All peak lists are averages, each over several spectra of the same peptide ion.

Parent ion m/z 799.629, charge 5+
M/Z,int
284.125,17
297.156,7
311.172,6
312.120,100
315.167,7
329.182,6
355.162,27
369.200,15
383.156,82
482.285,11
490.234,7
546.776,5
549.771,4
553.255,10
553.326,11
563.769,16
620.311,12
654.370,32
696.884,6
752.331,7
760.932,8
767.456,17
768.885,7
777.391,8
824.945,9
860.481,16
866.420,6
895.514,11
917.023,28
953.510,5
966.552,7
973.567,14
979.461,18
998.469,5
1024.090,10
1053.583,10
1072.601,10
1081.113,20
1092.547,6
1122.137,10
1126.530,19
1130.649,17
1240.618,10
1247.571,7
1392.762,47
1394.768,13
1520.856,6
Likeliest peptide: Q(-17.03)EAALGAGAAHSEALNFIVNTILAQKPELSAQLTAIGHR 99%
Matched intensity: 77%
Protein match: Acetate kinase (ackA, P0A6A3)
Taxon: Escherichia coli
Order not fixed by the main ion series: Q1-A3, L5-A14, L15-I18, A24-Q25, P27-L29, G37-R39
Annotation:
284.125 → a3
297.156 → int VNT-H2O
311.172 → int NTI-H2O
312.120 → b3
315.167 → int VNT
329.182 → int NTI
355.162 → a4
369.200 → y3
383.156 → b4
482.285 → y4
553.326 → y5
654.370 → y6
696.884 → y13^2
760.932 → y14^2
767.456 → y7
860.481 → y16^2
895.514 → y8
917.023 → y17^2
966.552 → y9
973.567 → y18^2
1024.090 → y19^2
1053.583 → y10
1072.601 → y20-NH3^2
1081.113 → y20^2
1122.137 → y21-NH3^2
1130.649 → y21^2
1247.571 → b14
1392.762 → y13
1520.856 → y14

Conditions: The biological material was derived from Escherichia coli. The peptide ions were fragmented by HCD.